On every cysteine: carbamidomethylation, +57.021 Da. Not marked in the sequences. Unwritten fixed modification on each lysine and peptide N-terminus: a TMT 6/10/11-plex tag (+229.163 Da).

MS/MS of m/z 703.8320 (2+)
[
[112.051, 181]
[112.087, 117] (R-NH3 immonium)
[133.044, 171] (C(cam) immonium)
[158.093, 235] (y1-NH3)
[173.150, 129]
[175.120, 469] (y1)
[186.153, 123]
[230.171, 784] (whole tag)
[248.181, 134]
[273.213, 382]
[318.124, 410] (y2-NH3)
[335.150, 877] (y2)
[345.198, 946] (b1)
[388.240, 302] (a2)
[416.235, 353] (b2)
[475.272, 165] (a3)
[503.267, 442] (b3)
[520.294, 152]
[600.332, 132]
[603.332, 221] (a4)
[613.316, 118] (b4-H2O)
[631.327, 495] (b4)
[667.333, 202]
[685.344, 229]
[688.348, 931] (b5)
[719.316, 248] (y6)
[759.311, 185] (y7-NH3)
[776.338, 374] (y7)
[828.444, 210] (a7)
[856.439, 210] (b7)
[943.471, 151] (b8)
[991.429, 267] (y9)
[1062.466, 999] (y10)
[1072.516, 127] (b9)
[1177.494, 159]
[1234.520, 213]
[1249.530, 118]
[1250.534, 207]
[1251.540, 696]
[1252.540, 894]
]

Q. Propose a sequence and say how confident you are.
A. N(+0.98)ASQGPASECR
Reliability: 99%
Close rivals: none close

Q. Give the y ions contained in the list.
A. y1, y2, y6, y7, y9 and y10.